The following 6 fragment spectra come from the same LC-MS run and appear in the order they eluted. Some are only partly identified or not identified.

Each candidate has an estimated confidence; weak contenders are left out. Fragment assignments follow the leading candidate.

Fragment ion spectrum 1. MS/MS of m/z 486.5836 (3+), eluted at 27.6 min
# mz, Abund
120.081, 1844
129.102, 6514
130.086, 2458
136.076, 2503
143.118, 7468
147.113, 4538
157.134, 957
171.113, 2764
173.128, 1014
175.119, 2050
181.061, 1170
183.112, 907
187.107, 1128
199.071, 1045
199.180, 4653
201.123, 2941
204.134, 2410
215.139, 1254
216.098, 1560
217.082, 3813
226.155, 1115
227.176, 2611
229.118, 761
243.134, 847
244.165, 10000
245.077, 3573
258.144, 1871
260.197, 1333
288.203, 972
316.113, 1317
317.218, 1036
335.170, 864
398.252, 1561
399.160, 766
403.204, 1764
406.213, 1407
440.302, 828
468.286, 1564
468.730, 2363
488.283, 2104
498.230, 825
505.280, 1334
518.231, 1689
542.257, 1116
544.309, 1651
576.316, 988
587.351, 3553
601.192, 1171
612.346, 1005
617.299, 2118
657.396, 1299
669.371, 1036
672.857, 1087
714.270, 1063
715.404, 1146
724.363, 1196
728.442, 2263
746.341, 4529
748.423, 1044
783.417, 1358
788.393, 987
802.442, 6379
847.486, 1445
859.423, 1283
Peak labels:
- 147.113: y1+
- 440.302: b4+
- 468.730: b8++
- 542.257: b9++
- 129.102: y1-H2O+
- 130.086: y1-NH3+
- 258.144: y2-H2O+
- 120.081: F immonium
Top hit: RLGIHDDEFVEK (65%)
Probably mixed in: RIQVDGNTAVAMGK, 3+, precursor 487.26. Ions: y2+ 204.134, b3+ 398.252, y4+ 406.213, y5+ 505.280, y6+ 576.316, b5+ 612.346, b6+ 669.371

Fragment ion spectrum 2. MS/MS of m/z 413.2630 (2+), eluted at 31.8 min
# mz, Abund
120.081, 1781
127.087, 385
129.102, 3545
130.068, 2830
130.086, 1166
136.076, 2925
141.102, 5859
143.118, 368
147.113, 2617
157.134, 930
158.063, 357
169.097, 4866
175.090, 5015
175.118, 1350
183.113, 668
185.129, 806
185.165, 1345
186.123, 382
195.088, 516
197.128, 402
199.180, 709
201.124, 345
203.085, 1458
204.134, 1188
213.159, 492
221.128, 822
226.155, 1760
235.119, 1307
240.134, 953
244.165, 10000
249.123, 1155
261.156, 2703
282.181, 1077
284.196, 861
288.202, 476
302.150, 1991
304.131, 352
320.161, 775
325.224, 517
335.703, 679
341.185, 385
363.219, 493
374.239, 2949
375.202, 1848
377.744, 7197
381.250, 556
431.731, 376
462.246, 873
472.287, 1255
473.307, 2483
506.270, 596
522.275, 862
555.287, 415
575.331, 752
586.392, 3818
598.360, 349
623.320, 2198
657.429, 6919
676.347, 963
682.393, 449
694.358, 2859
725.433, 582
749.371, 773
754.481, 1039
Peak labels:
- 147.113: y1+
- 261.156: y2+
- 374.239: y3+
- 473.307: y4+
- 586.392: y5+
- 240.134: b2+
- 129.102: y1-H2O+
- 130.086: y1-NH3+
- 325.224: a3+
Top hit: [Gln->pyro-Glu]-QKLVLNK (80%)

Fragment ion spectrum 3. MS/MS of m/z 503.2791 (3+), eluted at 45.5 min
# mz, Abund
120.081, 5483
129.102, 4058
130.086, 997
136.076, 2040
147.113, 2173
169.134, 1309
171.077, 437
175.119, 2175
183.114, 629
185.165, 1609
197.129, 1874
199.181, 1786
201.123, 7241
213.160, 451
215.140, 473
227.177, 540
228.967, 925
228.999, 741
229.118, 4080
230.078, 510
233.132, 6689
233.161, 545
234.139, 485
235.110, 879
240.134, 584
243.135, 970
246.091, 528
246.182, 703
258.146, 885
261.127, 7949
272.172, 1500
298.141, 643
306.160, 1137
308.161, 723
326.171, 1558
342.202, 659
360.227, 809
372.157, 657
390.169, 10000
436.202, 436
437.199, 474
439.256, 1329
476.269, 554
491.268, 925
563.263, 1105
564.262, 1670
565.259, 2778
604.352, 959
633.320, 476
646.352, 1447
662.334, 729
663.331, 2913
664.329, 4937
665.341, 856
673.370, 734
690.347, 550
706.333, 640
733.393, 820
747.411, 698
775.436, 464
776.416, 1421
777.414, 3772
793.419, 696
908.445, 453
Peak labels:
- 147.113: y1+
- 246.182: y2+
- 360.227: y3+
- 491.268: y4+
- 604.352: y5+
- 733.393: y6+
- 227.177: b2+
- 775.436: b6+
- 129.102: y1-H2O+
- 130.086: y1-NH3+
- 169.134: b3-H2O++
- 199.181: a2+
- 136.076: Y immonium
Top hit: LLKEYQELMNVK (90%)
Molecular formula: C68H114N16O20S | Calculated mass: 1506.8116 Da | Precursor error: +2.6 ppm | Bonds covered: 7 of 11 | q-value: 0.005

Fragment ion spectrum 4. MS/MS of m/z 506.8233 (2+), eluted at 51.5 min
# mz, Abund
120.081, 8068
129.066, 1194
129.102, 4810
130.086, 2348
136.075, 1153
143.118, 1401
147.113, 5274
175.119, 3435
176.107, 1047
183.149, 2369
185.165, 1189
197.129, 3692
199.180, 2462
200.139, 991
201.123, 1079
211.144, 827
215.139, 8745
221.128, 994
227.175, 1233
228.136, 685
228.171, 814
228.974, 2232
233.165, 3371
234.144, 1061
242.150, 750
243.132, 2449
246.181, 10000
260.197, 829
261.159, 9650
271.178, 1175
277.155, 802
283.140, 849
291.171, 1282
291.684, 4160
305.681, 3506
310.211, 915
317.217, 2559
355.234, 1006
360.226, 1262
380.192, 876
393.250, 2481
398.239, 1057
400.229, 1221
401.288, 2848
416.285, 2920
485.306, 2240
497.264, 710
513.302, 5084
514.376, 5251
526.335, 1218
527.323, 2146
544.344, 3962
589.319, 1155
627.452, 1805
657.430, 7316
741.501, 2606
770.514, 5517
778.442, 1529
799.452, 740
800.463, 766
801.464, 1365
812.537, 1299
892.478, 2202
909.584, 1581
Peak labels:
- 147.113: y1+
- 260.197: y2+
- 317.217: y3+
- 416.285: y4+
- 544.344: y5+
- 657.430: y6+
- 770.514: y7+
- 243.132: b2+
- 129.102: y1-H2O+
- 130.086: y1-NH3+
- 527.323: y5-NH3+
- 215.139: a2+
- 355.234: internal IIQ
- 398.239: internal IQVG
Top hit: EIIIQVGLK (99%)
Molecular formula: C47H85N11O13 | Calculated mass: 1011.6328 Da | Precursor error: -0.8 ppm | Bonds covered: 7 of 8 | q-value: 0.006

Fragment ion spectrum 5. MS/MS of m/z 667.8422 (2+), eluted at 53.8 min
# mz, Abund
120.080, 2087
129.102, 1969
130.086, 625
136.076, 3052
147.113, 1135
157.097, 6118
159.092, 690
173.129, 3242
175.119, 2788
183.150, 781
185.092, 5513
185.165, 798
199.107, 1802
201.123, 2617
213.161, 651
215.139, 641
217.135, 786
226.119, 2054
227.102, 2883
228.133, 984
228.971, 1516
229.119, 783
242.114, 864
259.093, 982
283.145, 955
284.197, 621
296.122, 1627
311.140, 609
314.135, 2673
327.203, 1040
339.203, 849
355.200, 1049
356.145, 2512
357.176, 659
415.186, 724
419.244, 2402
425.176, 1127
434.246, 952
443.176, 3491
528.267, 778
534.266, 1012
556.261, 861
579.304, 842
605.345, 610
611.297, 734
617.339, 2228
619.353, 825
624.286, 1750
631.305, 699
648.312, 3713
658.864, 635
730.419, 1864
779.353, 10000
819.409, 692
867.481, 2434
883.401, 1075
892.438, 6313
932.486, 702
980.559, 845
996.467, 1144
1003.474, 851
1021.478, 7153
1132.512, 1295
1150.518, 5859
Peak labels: -
Top hit: unassigned

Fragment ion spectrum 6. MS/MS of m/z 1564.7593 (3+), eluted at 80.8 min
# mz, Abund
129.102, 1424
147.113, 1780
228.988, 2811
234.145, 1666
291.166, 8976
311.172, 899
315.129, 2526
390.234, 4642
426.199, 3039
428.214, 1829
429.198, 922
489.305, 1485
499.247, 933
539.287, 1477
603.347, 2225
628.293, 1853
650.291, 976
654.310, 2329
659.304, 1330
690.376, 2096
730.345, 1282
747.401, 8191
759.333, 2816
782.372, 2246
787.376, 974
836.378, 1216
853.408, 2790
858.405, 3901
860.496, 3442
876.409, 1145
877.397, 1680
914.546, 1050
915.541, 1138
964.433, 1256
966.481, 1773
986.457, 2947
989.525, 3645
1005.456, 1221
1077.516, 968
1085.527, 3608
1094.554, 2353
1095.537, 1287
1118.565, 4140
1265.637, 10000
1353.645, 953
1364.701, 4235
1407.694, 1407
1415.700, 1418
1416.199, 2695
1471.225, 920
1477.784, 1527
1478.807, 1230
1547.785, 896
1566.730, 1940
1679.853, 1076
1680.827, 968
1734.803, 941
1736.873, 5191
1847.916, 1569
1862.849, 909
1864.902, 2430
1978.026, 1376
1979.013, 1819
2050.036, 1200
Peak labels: -
Top hit: unassigned

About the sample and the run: Recorded for this sample: organism: Metallosphaera javensis and Candidatus Micrarchaeota ARM-1; material: whole cells; treatment: co-culture with symbiont ARM-1. Proteolysis was carried out with trypsin. For these measurements the instrument was Orbitrap Exploris 480 and fragmentation was done by HCD.